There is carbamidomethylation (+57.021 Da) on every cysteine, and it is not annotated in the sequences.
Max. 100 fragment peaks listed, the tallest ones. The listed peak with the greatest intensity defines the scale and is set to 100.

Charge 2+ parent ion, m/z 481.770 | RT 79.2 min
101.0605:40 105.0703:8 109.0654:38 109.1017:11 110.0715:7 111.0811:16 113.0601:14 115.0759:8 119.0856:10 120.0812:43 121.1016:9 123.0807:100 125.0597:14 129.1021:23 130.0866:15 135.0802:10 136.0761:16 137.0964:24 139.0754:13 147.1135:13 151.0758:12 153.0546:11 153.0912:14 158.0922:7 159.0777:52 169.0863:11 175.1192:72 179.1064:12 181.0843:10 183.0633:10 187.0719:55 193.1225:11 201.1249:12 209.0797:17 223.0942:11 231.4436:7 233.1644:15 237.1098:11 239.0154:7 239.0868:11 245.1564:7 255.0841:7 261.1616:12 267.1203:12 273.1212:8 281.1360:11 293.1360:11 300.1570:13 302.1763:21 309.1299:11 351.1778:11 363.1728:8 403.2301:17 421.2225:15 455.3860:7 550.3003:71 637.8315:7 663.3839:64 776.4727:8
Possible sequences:
1) DALLFLDR 99%
Formula: C44H71N11O13 | Bond coverage: 5 of 7 | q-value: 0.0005 | Observed mass: 961.525 Da | Residues whose order the peaks leave open: D1-A2, L6-D7
Ions assigned:
| m/z | ion |
|---|---|
| 175.12 | y1 |
| 403.23 | y3 |
| 550.30 | y4 |
| 663.38 | y5 |
| 776.47 | y6 |
| 187.07 | b2 |
| 300.16 | b3 |
| 158.09 | y1-NH3 |
| 273.12 | y2-NH3 |
| 159.08 | a2 |
| 120.08 | immonium F |

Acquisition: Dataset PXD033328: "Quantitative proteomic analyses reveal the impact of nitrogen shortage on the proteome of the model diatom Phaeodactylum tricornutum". Origin (species): Phaeodactylum tricornutum. Sample details: strain: Pt1 CCMP2561; material: cells; time: 7 days. Digestion protease: trypsin. Setup: Q Exactive HF, HCD.